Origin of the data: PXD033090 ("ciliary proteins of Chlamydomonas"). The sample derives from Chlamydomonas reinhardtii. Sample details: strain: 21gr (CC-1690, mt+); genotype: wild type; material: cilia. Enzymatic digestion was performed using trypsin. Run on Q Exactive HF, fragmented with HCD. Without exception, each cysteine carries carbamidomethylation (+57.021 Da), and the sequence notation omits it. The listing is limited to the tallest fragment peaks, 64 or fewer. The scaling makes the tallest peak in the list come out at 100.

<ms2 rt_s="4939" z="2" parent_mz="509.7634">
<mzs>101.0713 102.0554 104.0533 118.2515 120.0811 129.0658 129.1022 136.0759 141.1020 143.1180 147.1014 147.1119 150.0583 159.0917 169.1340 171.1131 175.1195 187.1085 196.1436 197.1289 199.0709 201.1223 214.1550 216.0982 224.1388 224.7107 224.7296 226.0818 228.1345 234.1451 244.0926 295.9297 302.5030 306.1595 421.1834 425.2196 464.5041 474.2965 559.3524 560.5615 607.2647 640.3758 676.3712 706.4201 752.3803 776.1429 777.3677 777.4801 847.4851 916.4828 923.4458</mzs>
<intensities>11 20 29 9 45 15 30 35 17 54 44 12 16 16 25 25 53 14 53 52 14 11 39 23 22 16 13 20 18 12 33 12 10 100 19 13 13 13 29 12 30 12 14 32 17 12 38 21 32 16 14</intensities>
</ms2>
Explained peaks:
* 101.0713 = a1+
* 104.0533 = Imm-M
* 159.0917 = Imm-W
* 175.1195 = y1+
* 214.1550 = a2+
* 224.1388 = b2-H2O+
* 306.1595 = y2+
* 421.1834 = y3+
* 607.2647 = y4+
* 777.3677 = y6+
Best match: QIAVWDMR
Confidence in the match: confident, 99%
Modifications: none
Calculated mass: 1017.5066 Da
Share of listed intensity explained: 28%
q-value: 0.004
Species: Chlamydomonas reinhardtii
Stretches of unproven order: Q1-I2, A3-V4